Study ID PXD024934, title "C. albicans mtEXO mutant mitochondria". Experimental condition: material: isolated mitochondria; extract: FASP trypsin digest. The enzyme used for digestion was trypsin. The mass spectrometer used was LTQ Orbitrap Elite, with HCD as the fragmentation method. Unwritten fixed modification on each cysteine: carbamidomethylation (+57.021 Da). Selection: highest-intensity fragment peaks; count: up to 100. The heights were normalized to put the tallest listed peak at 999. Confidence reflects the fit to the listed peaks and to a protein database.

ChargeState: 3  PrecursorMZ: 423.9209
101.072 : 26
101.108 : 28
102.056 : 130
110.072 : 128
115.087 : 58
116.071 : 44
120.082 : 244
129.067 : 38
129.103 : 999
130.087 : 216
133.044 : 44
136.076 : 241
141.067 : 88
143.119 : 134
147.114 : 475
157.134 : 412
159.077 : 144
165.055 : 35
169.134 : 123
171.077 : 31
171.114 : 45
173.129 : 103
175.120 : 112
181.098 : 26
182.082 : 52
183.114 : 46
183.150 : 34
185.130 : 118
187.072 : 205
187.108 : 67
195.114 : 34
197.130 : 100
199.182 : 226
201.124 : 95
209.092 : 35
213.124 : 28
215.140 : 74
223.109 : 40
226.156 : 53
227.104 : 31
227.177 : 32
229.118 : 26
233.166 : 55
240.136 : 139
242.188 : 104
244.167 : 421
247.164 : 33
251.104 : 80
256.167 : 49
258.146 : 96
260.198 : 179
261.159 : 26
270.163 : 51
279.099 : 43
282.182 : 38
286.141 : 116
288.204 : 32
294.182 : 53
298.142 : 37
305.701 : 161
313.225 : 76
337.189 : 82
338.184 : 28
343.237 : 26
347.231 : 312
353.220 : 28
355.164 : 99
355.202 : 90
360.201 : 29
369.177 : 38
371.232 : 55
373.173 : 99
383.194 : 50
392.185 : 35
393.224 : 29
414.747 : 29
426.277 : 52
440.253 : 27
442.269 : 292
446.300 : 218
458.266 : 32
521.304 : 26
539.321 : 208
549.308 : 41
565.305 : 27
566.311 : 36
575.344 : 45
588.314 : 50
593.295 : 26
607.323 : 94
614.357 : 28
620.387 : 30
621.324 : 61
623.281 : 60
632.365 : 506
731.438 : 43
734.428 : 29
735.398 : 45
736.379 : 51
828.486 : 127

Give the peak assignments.
y1-18 at 129.10 | y6 at 632.37 | y1 at 147.11 | a2 at 157.13 | y3 at 347.23 | b4 at 442.27 | y4 at 446.30 | y1-17 at 130.09 | b5 at 539.32 | y2 at 260.20 | imm E at 102.06 | y8 at 828.49 | b2 at 185.13 | int(VGE) at 286.14 | y2-18 at 242.19 | int(GEVS) at 373.17 | int(KEP) at 355.20 | int(KEP-18) at 337.19 | b3 at 313.23 | y4-17^2+ at 215.14 | int(LKE) at 371.23 | b5^2+ at 270.16 | int(EPVG) at 383.19 | y5 at 575.34 | y7 at 731.44 | y8^2+ at 414.75 | imm K at 101.11 | y6-18 at 614.36 | int(LKE-18) at 353.22 | b4-17^2+ at 213.12 | b5-18^2+ at 261.16

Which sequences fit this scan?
{"ALKEPVGEVSLK": "99%"}

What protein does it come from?
Large ribosomal subunit protein uL11m (MRPL19, Q5AAS9), residues 92 to 103.